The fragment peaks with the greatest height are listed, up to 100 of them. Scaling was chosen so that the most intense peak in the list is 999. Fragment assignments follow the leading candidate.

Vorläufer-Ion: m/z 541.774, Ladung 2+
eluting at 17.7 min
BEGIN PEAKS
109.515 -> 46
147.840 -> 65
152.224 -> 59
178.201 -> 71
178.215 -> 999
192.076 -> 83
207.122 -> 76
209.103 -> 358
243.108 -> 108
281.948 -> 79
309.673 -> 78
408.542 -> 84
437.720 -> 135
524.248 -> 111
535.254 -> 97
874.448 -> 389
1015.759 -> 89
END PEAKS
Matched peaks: 535.254 = y4 | 874.448 = y6 | 437.720 = y6++ | 209.103 = b2
Best hit: AHPK[+114.0429]VC[+57.0215]EK
How sure: good
Alternative assignments: AHPKVC[+57.0215]EK[+114.0429] - speculative
Too few site-determining ions to place the modification firmly.
PTMs: a diglycine remnant of ubiquitin on K4 and carbamidomethylation on C6 | Molecular formula: C45H75N15O14S | Monoisotopic mass: 1081.5339 Da | Backbone bonds with an ion: 2 of 7 | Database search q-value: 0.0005 | Protein: Signal transducing adapter molecule 2 (STAM2, O75886) | Position in protein: 101-108 | Protein's organism: Homo sapiens | Neutral mass: 1081.533 Da | Residues the ladder does not order: A1-H2, P3-K4, V5-K8

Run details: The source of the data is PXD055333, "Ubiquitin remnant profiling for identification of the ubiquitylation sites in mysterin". Derived from Homo sapiens. Recorded for this sample: strain: HEK293T; material: cells; genotype: mysterin wild type overexpression; extract: K-ε-GG ubiquitin remnant peptide enrichment. Proteins were digested with trypsin. Mass spectrometer: Orbitrap Fusion Lumos. Fragmentation method: HCD.